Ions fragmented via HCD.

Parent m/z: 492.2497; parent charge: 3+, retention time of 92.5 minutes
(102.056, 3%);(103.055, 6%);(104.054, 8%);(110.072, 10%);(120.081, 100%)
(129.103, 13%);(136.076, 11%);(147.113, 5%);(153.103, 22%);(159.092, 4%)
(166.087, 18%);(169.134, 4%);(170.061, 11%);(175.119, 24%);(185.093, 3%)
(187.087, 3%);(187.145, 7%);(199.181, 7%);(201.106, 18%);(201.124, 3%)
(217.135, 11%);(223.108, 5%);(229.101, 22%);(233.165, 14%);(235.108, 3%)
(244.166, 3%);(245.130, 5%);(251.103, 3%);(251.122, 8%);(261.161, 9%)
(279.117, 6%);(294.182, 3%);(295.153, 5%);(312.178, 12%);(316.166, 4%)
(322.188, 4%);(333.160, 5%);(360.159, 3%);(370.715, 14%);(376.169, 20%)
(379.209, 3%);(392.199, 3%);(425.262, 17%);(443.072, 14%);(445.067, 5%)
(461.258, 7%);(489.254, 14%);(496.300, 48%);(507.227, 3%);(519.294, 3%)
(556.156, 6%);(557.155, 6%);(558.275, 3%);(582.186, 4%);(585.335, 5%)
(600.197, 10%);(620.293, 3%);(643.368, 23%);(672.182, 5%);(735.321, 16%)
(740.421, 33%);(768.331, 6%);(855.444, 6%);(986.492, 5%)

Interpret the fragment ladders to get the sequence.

A neutral mass of 1473.727 Da follows from the precursor at m/z 492.2497 with charge 3+.

In the y series, reading runs from the C-terminus and begins at water plus a proton (19.018):
y1 175.119: +156.101 = R
y2 312.178: +137.059 = H
y3 425.262: +113.084 = L/I
y4 496.300: +71.038 = A
y5 643.368: +147.068 = F
y6 740.421: +97.053 = P
y7 855.444: +115.023 = D
y8 986.492: +131.048 = M
From: last y ion; to: whole peptide (MH+); difference: 488.24 = an unread stretch

The b series is read from the N-terminus and starts from a proton (1.007):
b2 229.101: +228.094 = perhaps D + L/I, or E + V, or M + P, or N + N (order unknown)
b3 376.169: +147.068 = F
b4 489.254: +113.085 = L/I
b5 620.293: +131.039 = M
b6 735.321: +115.028 = D

That gives (228.094 Da)FLMDPFALHR; these steps do not settle the rest. Any L could be I.

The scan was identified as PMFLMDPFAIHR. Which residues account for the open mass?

Gap 228.094 -> PM (228.093)
The whole peptide comes to 1473.726 Da, against 1473.727 measured.

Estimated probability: 0.99
Fragment assignments:
104.054	imm. M
110.072	imm. H
120.081	imm. F
175.119	y1
201.106	a2
229.101	b2
233.165	internal FL-CO
245.130	internal LM
251.122	internal MF-CO
261.161	internal FL
279.117	internal MF
295.153	y2-NH3
312.178	y2
316.166	internal PFA
322.188	y5 2+
360.159	internal LMD
370.715	y6 2+
376.169	b3
392.199	internal MFL
425.262	y3
461.258	a4
489.254	b4
496.300	y4
507.227	internal FLMD
620.293	b5
643.368	y5
735.321	b6
740.421	y6
855.444	y7
986.492	y8